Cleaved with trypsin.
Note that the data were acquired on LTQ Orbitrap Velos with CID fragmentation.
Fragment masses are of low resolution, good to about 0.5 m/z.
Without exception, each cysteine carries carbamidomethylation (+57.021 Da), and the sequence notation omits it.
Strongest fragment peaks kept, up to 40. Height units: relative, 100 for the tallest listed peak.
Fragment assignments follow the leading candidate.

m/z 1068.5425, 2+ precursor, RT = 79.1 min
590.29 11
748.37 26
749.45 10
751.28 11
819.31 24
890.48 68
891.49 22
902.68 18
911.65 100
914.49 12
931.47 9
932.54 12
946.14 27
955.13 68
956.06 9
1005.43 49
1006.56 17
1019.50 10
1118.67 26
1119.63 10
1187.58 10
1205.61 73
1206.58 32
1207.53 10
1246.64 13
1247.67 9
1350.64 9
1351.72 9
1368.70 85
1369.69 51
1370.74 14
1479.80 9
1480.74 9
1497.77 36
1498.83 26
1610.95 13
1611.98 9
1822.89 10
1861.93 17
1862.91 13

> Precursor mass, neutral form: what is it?
A neutral mass of 2135.070 Da follows from (m/z − 1.00728) × 2.

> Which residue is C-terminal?
Lysine (K).

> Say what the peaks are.
590.29: y5; 748.37: y7; 819.31: y8; 890.48: y9; 1005.43: y10; 1118.67: y11; 1205.61: y12; 1368.70: y13; 1497.77: y14; 1610.95: y15; 911.65: y17²⁺; 955.13: y18²⁺; 931.47: b8; 1246.64: b11; 1861.93: b18; 1187.58: y12-H2O; 1350.64: y13-H2O; 1479.80: y14-H2O; 902.68: y17-H2O²⁺; 946.14: y18-H2O²⁺; 751.28: b7-NH3; 914.49: b8-NH3; 749.45: y7 isotope; 891.49: y9 isotope; 1006.56: y10 isotope; 1119.63: y11 isotope; 1206.58: y12 isotope; 1247.67: b11 isotope; 1369.69: y13 isotope; 1498.83: y14 isotope; 1611.98: y15 isotope; 1862.91: b18 isotope

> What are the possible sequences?
- LNSPNLEYSLDAASASLDKK: 99%

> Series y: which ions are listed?
y5, y7, y8, y9, y10, y11, y12, y13, y14, y15, y17 and y18.

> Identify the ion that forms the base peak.
The ion y17²⁺ accounts for m/z 911.65: the last 17 residues (PNLEYSLDAASASLDKK), charge 2+.

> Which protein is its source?
Protein p97 cilium adhesin (P97, Q601L9, Mesomycoplasma hyopneumoniae), residues 399 to 418.

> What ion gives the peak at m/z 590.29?
At m/z 590.29: y5, corresponding to the last 5 residues (SLDKK), charge 1+.